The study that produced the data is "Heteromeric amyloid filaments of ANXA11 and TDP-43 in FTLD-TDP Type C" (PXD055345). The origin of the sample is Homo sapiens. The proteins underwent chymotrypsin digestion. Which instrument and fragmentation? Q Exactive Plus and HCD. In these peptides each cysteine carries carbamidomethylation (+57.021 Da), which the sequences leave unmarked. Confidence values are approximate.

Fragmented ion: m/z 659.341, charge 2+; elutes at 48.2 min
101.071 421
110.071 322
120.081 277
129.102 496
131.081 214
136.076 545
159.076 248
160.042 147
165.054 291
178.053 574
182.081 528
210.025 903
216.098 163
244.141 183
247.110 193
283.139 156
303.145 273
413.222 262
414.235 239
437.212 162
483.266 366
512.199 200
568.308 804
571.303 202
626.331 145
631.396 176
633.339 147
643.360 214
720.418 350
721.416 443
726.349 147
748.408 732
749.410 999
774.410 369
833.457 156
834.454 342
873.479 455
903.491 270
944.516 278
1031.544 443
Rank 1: SAQSAVDGRTVNL - 0.90
Modified residues: none
Intensity explained: 19%
Bond coverage: 5 of 12
Measured neutral mass: 1316.667 Da
Annotation: 873.479 is y8, 1031.544 is y10, 101.071 is imm(Q), 774.410 is y7, 944.516 is y9, 159.076 is b2, 131.081 is a2, 571.303 is y11-H2O++